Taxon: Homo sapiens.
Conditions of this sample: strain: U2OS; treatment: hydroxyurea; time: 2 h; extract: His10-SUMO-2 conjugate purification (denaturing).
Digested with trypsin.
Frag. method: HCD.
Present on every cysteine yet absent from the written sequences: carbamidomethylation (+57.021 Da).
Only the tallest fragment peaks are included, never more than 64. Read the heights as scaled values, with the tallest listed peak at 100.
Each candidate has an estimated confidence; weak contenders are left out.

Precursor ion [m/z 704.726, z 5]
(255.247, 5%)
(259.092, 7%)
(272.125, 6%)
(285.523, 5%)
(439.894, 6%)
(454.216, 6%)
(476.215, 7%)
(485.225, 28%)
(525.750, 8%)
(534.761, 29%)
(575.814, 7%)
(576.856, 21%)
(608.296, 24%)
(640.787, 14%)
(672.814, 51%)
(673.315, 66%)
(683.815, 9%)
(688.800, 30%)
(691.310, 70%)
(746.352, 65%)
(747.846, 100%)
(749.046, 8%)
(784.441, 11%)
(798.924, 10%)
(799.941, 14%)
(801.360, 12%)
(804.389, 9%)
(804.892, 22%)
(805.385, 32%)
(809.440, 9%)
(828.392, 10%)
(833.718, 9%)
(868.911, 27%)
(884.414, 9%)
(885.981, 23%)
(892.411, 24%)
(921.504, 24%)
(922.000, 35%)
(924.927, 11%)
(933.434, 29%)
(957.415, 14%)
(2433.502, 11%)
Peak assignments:
| m/z | ion |
|---|---|
| 454.216 | y3 |
| 801.360 | y6 |
| 640.787 | y9++ |
| 691.310 | y10++ |
| 747.846 | y11++ |
| 804.389 | y12++ |
| 868.911 | y13++ |
| 933.434 | y14++ |
| 485.225 | b8++ |
| 534.761 | b9++ |
| 608.296 | b10++ |
| 672.814 | b11++ |
| 746.352 | b12++ |
| 892.411 | b14++ |
| 924.927 | y14-NH3++ |
| 476.215 | b8-H2O++ |
| 525.750 | b9-H2O++ |
| 259.092 | EE internal |
| 673.315 | b11++ 13C |
Proposed peptides: {"HTTSYLHEVFEFYEEILTCRYPYSCFK": "99%"}
Chemical formula: C163H227N37O47S2; Theoretical neutral mass: 3518.5952 Da; Cleavages seen: 13 of 26; Protein match: Transcription initiation factor TFIID subunit 2 (TAF2, Q6P1X5); Precursor neutral mass: 3518.594 Da; Residues the ladder does not order: H1-E8, C19-Y21, P22-S24, C25-K27